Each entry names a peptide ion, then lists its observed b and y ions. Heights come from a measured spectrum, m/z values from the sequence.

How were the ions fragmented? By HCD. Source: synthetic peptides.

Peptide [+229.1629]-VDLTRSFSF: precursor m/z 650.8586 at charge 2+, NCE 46
166.086: 230 y1;
253.118: 180 y2;
329.239: 190 b1;
407.753: 70 b5++;
429.229: 20 y7++;
444.266: 999 b2;
557.350: 440 b3;
568.319: 30 b8++;
643.320: 40 y5;
658.397: 230 b4;
744.367: 50 y6;
857.452: 330 y7;
972.479: 70 y8

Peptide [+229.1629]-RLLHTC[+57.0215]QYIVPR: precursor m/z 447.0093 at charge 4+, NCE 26
175.119: 110 y1;
242.666: 10 y4++;
272.172: 360 y2;
284.187: 20 b5+++;
324.197: 10 y5++;
337.530: 70 b6+++;
371.240: 629 y3;
375.253: 130 b4++;
380.217: 260 b7+++;
425.777: 70 b5++;
429.561: 10 y10+++;
434.571: 50 b8+++;
484.324: 719 y4;
505.792: 320 b6++;
569.821: 999 b7++;
643.837: 20 y10++;
647.388: 290 y5;
651.353: 519 b8++;
700.379: 20 y11++;
707.895: 90 b9++;
757.429: 10 b10++;
775.446: 60 y6

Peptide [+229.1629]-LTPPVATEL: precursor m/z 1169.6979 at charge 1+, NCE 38
261.145: 20 y2;
343.254: 919 b1;
362.192: 20 y3;
433.229: 20 y4;
444.302: 999 b2;
541.355: 50 b3;
629.350: 110 y6;
638.407: 20 b4;
726.403: 599 y7;
737.476: 110 b5;
808.513: 70 b6;
909.561: 20 b7;
1038.603: 20 b8

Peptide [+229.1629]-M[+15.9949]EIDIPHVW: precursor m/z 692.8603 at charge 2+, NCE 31
205.097: 50 y1;
304.166: 70 y2;
377.206: 10 b1;
441.224: 50 y3;
506.248: 20 b2;
538.277: 150 y4;
541.281: 709 b7++;
590.815: 130 b8++;
619.332: 30 b3;
651.361: 60 y5;
734.359: 559 b4;
847.443: 999 b5;
944.496: 40 b6;
1081.555: 50 b7

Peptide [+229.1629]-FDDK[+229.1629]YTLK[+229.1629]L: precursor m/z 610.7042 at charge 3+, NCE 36
377.239: 120 b1;
482.779: 150 b4++;
489.360: 200 y2;
492.266: 460 b2;
564.310: 140 b5++;
602.444: 140 y3;
607.292: 709 b3;
612.410: 999 y6++;
614.834: 150 b6++;
669.924: 440 y7++;
671.376: 120 b7++;
703.492: 160 y4;
727.437: 160 y8++;
866.555: 90 y5;
1341.745: 20 b7